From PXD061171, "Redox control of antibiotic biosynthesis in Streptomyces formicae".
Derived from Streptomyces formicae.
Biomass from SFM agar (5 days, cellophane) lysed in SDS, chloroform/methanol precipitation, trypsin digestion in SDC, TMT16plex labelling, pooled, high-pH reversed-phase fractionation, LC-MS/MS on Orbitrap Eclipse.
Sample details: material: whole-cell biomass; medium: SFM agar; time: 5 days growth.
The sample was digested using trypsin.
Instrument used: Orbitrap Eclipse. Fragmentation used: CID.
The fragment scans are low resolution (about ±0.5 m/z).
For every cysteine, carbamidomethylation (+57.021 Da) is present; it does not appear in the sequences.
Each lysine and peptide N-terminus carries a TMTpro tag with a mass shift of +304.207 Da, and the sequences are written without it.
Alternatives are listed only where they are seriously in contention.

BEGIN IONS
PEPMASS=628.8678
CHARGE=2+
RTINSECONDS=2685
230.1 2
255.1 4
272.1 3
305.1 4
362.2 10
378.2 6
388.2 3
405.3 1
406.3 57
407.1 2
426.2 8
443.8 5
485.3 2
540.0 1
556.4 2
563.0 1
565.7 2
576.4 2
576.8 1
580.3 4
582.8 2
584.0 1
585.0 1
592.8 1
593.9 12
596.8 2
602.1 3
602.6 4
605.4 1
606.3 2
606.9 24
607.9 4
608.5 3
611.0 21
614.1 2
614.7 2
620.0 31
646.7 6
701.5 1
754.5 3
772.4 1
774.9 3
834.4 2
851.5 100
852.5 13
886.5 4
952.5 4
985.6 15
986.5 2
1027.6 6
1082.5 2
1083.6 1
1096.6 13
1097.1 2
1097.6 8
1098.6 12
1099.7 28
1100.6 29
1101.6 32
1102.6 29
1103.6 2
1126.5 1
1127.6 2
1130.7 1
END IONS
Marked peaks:
272.1  y2
851.5  y9
426.2  y9^2
406.3  b1
886.5  b7
985.6  b8
255.1  y2-17
378.2  a1
620.0  precursor-18^2
407.1  b1 iso1
852.5  y9 iso1
986.5  b8 iso1
Best candidate: TPPTAGGVPR
Reliability: near certain, 99%
Alternative assignments: none
Modified residues: only the fixed ones; Calculated monoisotopic mass: 1255.7209 Da; Error: +0.1 ppm; Explained intensity: 44%; Cleavages seen: 3 of 9; Protein: Putative glycosyltransferase (KY5_7970, A0A291QN45); Protein's organism: Streptomyces formicae; Measured neutral mass: 1255.721 Da; Residues whose order the peaks leave open: P2-G7, P9-R10